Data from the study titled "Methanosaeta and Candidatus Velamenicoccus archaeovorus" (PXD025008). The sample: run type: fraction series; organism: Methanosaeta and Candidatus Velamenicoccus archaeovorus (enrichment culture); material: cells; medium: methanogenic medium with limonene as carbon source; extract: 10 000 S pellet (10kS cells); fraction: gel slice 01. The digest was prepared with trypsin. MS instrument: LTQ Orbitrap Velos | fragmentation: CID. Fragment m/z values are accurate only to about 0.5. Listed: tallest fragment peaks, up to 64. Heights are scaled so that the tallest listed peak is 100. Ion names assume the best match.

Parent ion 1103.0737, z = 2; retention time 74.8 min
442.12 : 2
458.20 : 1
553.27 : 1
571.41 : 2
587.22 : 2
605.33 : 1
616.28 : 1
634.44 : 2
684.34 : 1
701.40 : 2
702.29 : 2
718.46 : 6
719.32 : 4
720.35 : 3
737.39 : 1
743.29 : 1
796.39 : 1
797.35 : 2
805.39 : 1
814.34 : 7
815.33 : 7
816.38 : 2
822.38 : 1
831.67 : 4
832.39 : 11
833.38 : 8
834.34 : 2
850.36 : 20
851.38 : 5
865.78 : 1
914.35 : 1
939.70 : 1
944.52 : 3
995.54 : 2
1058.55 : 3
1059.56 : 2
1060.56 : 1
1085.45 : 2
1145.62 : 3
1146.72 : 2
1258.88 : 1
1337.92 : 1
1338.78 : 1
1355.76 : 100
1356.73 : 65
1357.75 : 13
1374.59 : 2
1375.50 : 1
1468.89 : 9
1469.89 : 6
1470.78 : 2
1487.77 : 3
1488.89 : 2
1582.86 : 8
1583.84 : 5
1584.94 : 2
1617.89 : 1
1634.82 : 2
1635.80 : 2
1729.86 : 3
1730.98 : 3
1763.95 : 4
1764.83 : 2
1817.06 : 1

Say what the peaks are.
442.12: y4
571.41: y5
718.46: y6
944.52: y8
1058.55: y9
1145.62: y10
1355.76: y12
1468.89: y13
1582.86: y14
1729.86: y15
850.36: b8
1487.77: b14
1634.82: b15
1763.95: b16
814.34: y7-NH3
832.39: b8-H2O
851.38: b8 iso1
1059.56: y9 iso1
1146.72: y10 iso1
1356.73: y12 iso1
1488.89: b14 iso1
1583.84: y14 iso1
1635.80: b15 iso1
1730.98: y15 iso1
1764.83: b16 iso1

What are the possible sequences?
SETASFNIPLSNLIFEPTPK
ID confidence: confident, 99%

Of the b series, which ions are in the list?
b8, b14, b15 and b16.

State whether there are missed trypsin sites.
Missed sites: 0.

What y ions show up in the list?
y4, y5, y6, y8, y9, y10, y12, y13, y14 and y15.

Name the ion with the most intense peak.
Ion: y12. m/z: 1355.76. Corresponds to the last 12 residues (PLSNLIFEPTPK), charge 1+.